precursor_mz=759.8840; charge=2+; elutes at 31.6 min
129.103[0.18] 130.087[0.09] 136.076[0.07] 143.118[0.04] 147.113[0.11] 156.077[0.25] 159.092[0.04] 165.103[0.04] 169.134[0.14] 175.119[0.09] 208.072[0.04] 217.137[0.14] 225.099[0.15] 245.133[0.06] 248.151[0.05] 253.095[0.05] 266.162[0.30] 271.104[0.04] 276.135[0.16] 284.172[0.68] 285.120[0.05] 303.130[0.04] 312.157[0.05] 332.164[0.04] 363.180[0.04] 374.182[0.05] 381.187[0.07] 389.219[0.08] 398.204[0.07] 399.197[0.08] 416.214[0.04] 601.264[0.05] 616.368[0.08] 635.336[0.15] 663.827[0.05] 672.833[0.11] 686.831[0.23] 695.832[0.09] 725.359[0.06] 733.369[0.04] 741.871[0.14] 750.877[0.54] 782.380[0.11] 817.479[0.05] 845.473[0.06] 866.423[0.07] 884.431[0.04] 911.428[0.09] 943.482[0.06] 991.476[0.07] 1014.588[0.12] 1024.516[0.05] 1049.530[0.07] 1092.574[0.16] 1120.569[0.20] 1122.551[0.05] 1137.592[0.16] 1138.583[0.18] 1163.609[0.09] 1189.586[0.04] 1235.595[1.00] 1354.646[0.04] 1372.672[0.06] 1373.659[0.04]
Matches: unidentified
Observed mass: 1517.753 Da

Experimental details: Sample source (organism): Homo sapiens. Proteins were cut into peptides with trypsin. Precursors were fragmented using HCD; instrument: Q Exactive.